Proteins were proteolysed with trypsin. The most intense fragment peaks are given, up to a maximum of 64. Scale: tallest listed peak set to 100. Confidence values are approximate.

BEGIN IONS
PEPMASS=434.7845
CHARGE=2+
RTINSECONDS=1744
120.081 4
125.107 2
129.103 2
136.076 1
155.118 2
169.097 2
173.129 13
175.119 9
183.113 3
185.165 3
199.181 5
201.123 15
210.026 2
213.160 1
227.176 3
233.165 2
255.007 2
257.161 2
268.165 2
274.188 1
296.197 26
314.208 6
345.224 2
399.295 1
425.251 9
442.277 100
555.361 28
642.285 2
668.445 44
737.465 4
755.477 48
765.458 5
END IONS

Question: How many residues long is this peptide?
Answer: Its length is 8 residues.

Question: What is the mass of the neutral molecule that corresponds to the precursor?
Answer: Using (m/z − 1.00728) × 2, the mass is 867.554 Da.

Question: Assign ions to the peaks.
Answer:
| m/z | ion |
|---|---|
| 175.119 | y1 +R |
| 274.188 | y2 +V |
| 345.224 | y3 +A |
| 442.277 | y4 +P |
| 555.361 | y5 +L |
| 668.445 | y6 +L |
| 755.477 | y7 +S |
| 201.123 | b2 +LS |
| 314.208 | b3 +L |
| 257.161 | y2-NH3 |
| 425.251 | y4-NH3 |
| 737.465 | y7-H2O |
| 183.113 | b2-H2O |
| 296.197 | b3-H2O |
| 173.129 | a2 |
| 169.097 | PA internal |
| 199.181 | LL-CO internal |
| 227.176 | LL internal |
| 268.165 | PAV internal |

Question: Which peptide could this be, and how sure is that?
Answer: LSLLPAVR (confidence 0.99)

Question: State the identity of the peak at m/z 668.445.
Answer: The signal at m/z 668.445 is annotated y6: the last 6 residues (LLPAVR), charge 1+.